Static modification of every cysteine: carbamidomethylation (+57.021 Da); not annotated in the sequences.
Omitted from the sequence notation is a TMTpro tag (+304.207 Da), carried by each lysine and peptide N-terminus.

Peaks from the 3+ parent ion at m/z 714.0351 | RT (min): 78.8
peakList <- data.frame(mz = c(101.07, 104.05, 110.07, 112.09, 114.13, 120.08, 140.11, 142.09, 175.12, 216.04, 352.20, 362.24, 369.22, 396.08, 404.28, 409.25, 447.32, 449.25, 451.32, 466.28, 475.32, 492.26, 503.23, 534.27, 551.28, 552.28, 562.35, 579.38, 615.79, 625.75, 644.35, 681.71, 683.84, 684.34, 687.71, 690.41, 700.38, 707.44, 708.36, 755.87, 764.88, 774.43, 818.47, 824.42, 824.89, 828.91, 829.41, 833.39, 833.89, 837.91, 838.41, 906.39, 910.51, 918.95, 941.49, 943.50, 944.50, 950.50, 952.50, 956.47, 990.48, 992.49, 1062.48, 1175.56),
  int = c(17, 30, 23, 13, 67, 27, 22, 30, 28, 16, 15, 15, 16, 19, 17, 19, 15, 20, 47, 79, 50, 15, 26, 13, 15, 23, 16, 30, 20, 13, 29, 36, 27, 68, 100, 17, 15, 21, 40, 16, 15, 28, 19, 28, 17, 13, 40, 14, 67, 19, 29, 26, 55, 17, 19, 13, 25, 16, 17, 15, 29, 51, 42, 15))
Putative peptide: GLPSDY(ph)GRPLSFPPPR, probability 0.99
PTMs: phosphorylation on Y6
Chemical formula: C89[13C]7H148N23[15N]2O28P
Calculated monoisotopic mass: 2139.0839 Da
Share of listed intensity explained: 31%
Protein's organism: Homo sapiens
Matched peaks:
175.12	y1
369.22	y3
466.28	y4
700.38	y6
910.51	y8
683.84	y11^2
833.39	y14^2
362.24	b1
475.32	b2
774.43	b5
615.79	b8^2
837.91	b12^2
352.20	y3-NH3
449.25	y4-NH3
828.91	b12-H2O^2
447.32	a2
708.36	parent-NH3^3
112.09	imm(R-NH3)
120.08	imm(F)
216.04	imm(Y(ph))
838.41	b12^2 13C

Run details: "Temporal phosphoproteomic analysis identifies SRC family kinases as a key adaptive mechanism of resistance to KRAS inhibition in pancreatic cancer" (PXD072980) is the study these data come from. The material is from Homo sapiens. Experimental condition: strain: Panc 04.03; material: pancreatic cancer cells. Protease used: trypsin. MS/MS on Orbitrap Exploris 480, fragmentation by HCD.